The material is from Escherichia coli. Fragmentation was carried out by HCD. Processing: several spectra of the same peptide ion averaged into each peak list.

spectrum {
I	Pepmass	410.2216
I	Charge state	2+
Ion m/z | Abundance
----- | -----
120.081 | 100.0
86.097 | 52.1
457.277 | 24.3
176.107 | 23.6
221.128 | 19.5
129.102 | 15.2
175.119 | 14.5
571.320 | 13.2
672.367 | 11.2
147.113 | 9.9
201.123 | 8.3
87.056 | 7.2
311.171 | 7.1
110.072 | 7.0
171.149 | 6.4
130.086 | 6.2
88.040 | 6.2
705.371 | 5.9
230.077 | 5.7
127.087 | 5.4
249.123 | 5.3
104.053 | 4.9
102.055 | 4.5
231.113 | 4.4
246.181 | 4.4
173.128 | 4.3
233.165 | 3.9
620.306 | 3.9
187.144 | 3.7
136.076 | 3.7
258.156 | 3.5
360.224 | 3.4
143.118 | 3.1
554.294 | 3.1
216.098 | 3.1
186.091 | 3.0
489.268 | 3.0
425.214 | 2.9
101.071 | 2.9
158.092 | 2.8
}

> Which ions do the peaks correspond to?
147.113 (y1), 246.181 (y2), 360.224 (y3), 457.277 (y4), 571.320 (y5), 672.367 (y6), 249.123 (b2), 129.102 (y1-H2O), 130.086 (y1-NH3), 554.294 (y5-NH3), 231.113 (b2-H2O), 221.128 (a2), 216.098 (int(TN)), 311.171 (int(PNV)), 425.214 (int(NPNV)), 87.056 (imm(N)), 120.081 (imm(F))

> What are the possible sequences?
FTNPNVK
Confidence in the match: high

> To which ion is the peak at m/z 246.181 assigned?
The ion observed at m/z 246.181 is y2. It represents the last 2 residues (VK), charge 1+.

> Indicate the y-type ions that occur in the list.
y1, y2, y3, y4, y5 and y6.

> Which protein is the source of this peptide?
Iron-binding protein IscA (iscA, P0AAC8), residues 90 to 96.